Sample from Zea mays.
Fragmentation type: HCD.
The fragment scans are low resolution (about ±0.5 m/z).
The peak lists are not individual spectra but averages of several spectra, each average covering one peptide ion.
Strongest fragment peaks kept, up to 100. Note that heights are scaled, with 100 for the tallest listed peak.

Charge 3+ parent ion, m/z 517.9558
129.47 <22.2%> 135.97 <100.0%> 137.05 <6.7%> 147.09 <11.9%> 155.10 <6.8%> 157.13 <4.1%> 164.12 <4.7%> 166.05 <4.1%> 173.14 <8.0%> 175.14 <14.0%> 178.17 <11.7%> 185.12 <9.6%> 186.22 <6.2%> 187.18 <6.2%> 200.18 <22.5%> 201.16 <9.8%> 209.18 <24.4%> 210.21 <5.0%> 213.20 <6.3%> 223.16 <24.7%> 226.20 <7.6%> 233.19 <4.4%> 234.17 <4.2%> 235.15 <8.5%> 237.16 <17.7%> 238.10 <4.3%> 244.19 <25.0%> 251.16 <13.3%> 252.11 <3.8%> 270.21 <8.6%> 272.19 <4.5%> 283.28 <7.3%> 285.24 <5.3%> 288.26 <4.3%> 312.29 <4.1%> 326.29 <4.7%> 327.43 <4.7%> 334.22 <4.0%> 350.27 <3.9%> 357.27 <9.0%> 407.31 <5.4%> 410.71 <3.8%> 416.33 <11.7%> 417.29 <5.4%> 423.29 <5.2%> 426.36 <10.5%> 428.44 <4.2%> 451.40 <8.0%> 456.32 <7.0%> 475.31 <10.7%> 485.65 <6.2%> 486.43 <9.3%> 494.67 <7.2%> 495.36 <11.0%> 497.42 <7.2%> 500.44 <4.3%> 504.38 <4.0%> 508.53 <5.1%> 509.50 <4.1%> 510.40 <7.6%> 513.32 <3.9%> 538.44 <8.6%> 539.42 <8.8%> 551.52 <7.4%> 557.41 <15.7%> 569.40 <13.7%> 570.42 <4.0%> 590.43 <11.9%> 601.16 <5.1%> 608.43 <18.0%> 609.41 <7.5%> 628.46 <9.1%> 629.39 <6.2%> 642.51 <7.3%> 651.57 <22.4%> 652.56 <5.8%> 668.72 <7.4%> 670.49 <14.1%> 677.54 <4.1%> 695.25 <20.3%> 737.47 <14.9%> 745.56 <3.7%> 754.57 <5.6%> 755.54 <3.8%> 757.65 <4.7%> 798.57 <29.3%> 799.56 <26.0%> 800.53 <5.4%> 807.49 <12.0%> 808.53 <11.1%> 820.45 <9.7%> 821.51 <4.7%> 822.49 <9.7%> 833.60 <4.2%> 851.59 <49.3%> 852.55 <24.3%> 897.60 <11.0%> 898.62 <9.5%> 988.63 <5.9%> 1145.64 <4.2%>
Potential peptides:
- YSTVLHPGKPDLPK: very strong
Formula: C72H114N18O20
Monoisotopic mass: 1550.8457 Da
Share of listed intensity explained: 38%
Bonds covered: 10 of 13
Residues the ladder does not order: T3-V4, G8-K9, P10-D11
Ion assignments: {"147.09": "y1", "244.19": "y2", "357.27": "y3", "569.40": "y5", "754.57": "y7", "851.59": "y8", "426.36": "y8++", "988.63": "y9", "651.57": "y12++", "695.25": "y13++", "251.16": "b2", "451.40": "b4", "798.57": "b7", "737.47": "y7-NH3", "233.19": "b2-H2O", "334.22": "b3-H2O", "223.16": "a2", "135.97": "immonium Y", "570.42": "y5 M+1", "852.55": "y8 M+1"}